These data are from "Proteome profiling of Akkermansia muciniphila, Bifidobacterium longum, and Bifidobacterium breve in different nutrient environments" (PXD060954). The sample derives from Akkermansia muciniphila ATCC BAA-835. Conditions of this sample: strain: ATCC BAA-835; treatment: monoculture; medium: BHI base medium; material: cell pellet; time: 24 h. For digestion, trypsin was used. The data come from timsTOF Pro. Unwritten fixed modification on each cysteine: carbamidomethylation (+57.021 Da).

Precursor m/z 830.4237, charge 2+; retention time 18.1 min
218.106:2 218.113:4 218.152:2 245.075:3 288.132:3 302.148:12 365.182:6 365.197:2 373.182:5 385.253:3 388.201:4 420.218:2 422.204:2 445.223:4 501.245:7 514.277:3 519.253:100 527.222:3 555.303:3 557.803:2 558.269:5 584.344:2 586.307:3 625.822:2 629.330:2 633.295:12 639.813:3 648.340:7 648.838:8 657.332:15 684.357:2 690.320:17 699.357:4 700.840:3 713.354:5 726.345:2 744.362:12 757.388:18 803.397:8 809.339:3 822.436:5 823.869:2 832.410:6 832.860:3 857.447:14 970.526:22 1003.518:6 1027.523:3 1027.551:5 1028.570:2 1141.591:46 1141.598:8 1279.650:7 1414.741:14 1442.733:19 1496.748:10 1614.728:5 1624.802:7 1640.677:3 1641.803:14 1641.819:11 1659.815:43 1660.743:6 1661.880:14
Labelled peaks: y2 = 218.113; internal PGF = 302.148; y3 = 365.182; b8-H2O++ = 420.218; y4 = 422.204; b10++ = 514.277; y5 = 519.253; b5 = 558.269; y6 = 633.295; b13-NH3++ = 639.813; b13++ = 648.340; b13++ isotope = 648.838; b6 = 657.332; y7 = 690.320; b14-NH3++ = 713.354; b7-H2O = 726.345; b7 = 744.362; b15++ = 757.388; y8 = 803.397; b8 = 857.447; b9 = 970.526; y10 = 1003.518; b10 = 1027.551; b11 = 1141.598; a14 = 1414.741; b14 = 1442.733; b15-NH3 = 1496.748
Proposed sequence: RGETNVSLLGNPGFAQ
P(correct): 99%
Mods: none
Molecular formula: C71H114N22O24
Monoisotopic mass: 1658.8376 Da
Cleavages seen: 11 of 15
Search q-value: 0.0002
Specificity: one end was not made by the enzyme